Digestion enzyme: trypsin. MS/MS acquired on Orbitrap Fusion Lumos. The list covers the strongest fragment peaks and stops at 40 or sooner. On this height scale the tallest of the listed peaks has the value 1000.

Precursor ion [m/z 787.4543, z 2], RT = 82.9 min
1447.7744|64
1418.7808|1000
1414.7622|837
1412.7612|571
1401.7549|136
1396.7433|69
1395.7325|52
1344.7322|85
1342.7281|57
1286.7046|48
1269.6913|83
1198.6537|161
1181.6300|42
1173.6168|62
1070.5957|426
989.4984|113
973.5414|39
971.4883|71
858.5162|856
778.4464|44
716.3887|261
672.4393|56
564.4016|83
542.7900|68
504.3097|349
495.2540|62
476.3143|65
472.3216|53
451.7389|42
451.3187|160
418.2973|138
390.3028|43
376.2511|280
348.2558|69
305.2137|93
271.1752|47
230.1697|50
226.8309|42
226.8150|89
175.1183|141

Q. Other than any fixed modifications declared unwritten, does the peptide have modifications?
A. Yes, it is modified: a TMTpro tag on the N-terminus.

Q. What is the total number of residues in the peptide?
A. 11 amino acid residues.

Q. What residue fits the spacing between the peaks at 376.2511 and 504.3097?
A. Gap of 128.0586 observed, consistent with residue mass 128.0586 for glutamine (Q).

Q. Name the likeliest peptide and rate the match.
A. [+304.2071]-AQPDWSIALLR (confidence 99%)

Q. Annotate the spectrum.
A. 175.1183 [y1]; 271.1752 [y2-NH3]; 305.2137 [intact tag]; 348.2558 [a1]; 376.2511 [b1]; 472.3216 [y4]; 476.3143 [a2]; 504.3097 [b2]; 672.4393 [y6]; 716.3887 [b4]; 778.4464 [parent-H2O^2]; 858.5162 [y7]; 971.4883 [b6-H2O]; 973.5414 [y8]; 989.4984 [b6]; 1070.5957 [y9]; 1173.6168 [b8]; 1181.6300 [y10-NH3]; 1198.6537 [y10]; 1286.7046 [b9]